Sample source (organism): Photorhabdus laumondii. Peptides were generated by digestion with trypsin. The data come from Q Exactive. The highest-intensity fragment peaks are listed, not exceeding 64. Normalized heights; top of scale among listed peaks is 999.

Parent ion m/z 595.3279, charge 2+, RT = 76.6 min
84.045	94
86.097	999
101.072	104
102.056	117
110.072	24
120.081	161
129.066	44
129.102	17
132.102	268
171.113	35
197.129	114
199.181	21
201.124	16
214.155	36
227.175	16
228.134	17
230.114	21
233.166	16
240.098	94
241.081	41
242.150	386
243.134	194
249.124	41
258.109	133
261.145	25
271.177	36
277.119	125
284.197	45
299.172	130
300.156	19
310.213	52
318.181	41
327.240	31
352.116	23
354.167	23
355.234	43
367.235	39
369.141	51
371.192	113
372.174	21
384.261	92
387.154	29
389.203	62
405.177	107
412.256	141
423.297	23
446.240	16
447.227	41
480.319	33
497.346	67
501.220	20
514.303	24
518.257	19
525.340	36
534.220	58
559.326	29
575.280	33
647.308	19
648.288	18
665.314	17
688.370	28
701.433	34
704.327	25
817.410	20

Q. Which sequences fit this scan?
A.
  GAILGLFEQEL [0.99]

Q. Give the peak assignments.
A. 86.097 imm(L/I), 242.150 b3, 132.102 y1, 243.134 y2-H2O, 120.081 imm(F), 412.256 b5, 258.109 int(EQ), 277.119 int(FE), 102.056 imm(E), 371.192 y3-H2O, 405.177 int(FEQ), 101.072 a2, 240.098 int(EQ-H2O), 84.045 imm(E-H2O), 384.261 a5, 497.346 a6, 389.203 y3, 534.220 int(FEQE), 369.141 int(EQE-H2O), 284.197 int(ILG), 129.066 b2, 355.234 b4, 447.227 int(GLFE), 249.124 int(FE-CO), 318.181 int(GLF), 214.155 a3, 525.340 b6, 171.113 int(LG), 327.240 a4, 387.154 int(EQE), 261.145 y2, 372.174 y3-NH3, 199.181 int(IL-CO), 230.114 int(EQ-CO), 501.220 y4-NH3, 817.410 y7-H2O, 647.308 y5-H2O, 518.257 int(LFEQ), 648.288 y5-NH3, 665.314 y5, 227.175 int(IL)

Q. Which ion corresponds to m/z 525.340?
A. The signal at m/z 525.340 corresponds to b6, namely the first 6 residues (GAILGL), charge 1+.

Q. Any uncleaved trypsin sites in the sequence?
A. Missed cleavages: none.

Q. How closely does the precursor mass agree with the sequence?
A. By calculation the m/z is 595.3268, which means an error of +1.9 ppm.

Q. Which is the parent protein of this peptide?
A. Arginine repressor (argR, Q7MYW8), residues 146 to 156.